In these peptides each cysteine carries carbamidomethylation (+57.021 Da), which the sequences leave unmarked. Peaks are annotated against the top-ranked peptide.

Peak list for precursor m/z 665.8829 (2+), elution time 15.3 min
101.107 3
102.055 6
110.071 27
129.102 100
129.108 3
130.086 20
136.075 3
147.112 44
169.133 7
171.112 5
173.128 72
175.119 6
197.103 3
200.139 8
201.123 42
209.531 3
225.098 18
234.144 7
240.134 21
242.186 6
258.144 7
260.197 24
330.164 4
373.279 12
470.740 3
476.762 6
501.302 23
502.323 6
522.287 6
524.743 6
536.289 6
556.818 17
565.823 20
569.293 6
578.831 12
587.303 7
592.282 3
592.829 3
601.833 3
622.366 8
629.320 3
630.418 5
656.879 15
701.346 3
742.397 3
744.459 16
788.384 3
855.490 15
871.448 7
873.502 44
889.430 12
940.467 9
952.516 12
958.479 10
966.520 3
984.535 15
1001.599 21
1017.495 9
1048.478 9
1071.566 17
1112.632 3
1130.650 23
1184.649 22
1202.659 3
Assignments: 147.112 y1 +K, 260.197 y2 +L, 373.279 y3 +L, 502.323 y4 +E, 630.418 y5 +K, 744.459 y6 +N, 873.502 y7 +E, 1001.599 y8 +K, 501.302 y8²⁺, 1130.650 y9 +E, 565.823 y9²⁺, 622.366 y10²⁺ +L, 201.123 b2 +SL, 330.164 b3 +E, 587.303 b5 +KE, 701.346 b6 +N, 958.479 b8 +KE, 1071.566 b9 +L, 536.289 b9²⁺, 1184.649 b10 +L, 592.829 b10²⁺, 129.102 y1-H2O, 130.086 y1-NH3, 242.186 y2-H2O, 855.490 y7-H2O, 1112.632 y9-H2O, 556.818 y9-H2O²⁺, 569.293 b5-H2O, 940.467 b8-H2O, 470.740 b8-H2O²⁺, 173.128 a2, 656.879 p-H2O²⁺, 240.134 EK-H2O internal, 258.144 EK internal, 101.107 imm K, 102.055 imm E
Proposed peptide: SLEKENKELLK
Estimated confidence: 99%
Close rivals: -
Modifications: none
Calculated mass: 1329.7504 Da
Error: +0.7 ppm
Intensity explained: 76%
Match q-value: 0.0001
Observed mass: 1329.751 Da

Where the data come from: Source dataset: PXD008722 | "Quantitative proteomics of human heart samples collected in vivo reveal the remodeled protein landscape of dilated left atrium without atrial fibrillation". Sample from Homo sapiens. The digestion used trypsin. Precursors were fragmented using HCD; instrument: Q Exactive.